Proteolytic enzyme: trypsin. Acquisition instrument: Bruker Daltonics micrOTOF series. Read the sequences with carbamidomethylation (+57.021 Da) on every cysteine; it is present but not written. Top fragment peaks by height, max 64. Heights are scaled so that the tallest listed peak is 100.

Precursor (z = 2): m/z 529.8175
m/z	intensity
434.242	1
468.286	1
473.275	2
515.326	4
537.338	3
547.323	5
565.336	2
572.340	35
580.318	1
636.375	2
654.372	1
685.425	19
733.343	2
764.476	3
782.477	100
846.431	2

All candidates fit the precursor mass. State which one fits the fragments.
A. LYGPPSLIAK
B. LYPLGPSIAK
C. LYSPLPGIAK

(B)
Count the b and y ions that match: 2 for A, 4 for B and 2 for C.

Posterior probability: 99%
Fragment ions:
m/z 782.477: y8
m/z 572.340: y6
m/z 685.425: y7
m/z 473.275: y9++
m/z 565.336: int. PLGPSI